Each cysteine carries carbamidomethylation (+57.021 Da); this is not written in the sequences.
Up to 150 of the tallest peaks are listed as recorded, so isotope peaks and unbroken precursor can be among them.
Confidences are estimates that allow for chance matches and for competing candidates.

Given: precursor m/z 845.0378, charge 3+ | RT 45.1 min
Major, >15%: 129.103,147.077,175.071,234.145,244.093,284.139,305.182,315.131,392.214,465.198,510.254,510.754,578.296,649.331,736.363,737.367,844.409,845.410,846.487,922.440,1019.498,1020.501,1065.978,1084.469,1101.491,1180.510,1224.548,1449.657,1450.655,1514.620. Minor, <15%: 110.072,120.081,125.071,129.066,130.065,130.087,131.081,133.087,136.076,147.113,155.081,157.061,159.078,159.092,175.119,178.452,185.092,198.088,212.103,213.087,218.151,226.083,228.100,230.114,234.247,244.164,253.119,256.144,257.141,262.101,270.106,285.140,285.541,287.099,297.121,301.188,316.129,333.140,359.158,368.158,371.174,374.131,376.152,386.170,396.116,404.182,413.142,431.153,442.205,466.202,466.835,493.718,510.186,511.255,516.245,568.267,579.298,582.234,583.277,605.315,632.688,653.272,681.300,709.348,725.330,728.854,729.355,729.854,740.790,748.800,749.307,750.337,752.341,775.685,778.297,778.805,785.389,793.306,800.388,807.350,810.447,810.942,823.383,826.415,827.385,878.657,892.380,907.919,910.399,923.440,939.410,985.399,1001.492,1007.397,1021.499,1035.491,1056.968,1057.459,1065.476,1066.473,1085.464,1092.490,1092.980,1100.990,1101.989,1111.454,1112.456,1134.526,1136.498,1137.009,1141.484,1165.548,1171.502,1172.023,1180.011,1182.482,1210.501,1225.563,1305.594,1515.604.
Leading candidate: SSSAASNNHQ[Deamidated]VGSGNDPWSAWSASK [50%]; else SSSAASNN[Deamidated]HQVGSGNDPWSAWSASK [25%]; else SSSAASN[Deamidated]NHQVGSGNDPWSAWSASK [25%]
These differ only in where the modification sits.
Protein: Sorting nexin-9 (SNX9, Q9Y5X1)
Taxon: Homo sapiens
Explained peaks for the leading candidate:
y_1: 147.11
y_2: 234.15
y_3: 305.18
y_4: 392.21
y_5: 578.30
y_6: 649.33
y_7: 736.36
y_8: 922.44
y_9: 1019.50
y_9^2: 510.25
y_10: 1134.53
y_12: 1305.59
y_14: 1449.66
y_14^2: 725.33
y_17^2: 907.92
y_20^2: 1065.48
y_21^2: 1100.99
y_22^2: 1136.50
y_23^2: 1180.01
b_2: 175.07
b_3: 262.10
b_4: 333.14
b_5: 404.18
b_10: 985.40
b_11: 1084.47
b_12: 1141.48
b_16: 1514.62
y_1-H2O: 129.10
y_1-NH3: 130.09
y_9-H2O: 1001.49
y_20-NH3^2: 1056.97
y_21-NH3^2: 1092.49
y_23-NH3^2: 1171.50
b_2-H2O: 157.06
b_3-H2O: 244.09
b_4-H2O: 315.13
b_5-H2O: 386.17
b_13-H2O: 1210.50
b_16-H2O^2: 748.80
a_2: 147.08
int. SA-CO: 131.08
int. SA: 159.08
int. DP-CO: 185.09
int. SAA-H2O: 212.10
int. DP: 213.09
int. SAA: 230.11
int. PW-CO: 256.14
int. PW: 284.14
int. GND: 287.10
int. PWS: 371.17
int. SGND: 374.13
imm. H: 110.07
imm. W: 159.09
int. PW+i: 285.14
y_9^2+i: 510.75
y_9^2+2i: 511.26
y_5+i: 579.30
y_7+i: 737.37
b_16-H2O^2+i: 749.31
y_8+i: 923.44
y_9+i: 1020.50
y_9+2i: 1021.50
y_20^2+i: 1065.98
y_20^2+2i: 1066.47
b_11+i: 1085.46
y_21^2+i: 1101.49
y_21^2+2i: 1101.99
y_22^2+i: 1137.01
y_14+i: 1450.66

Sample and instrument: Organism of origin: Homo sapiens. Fragmentation: HCD.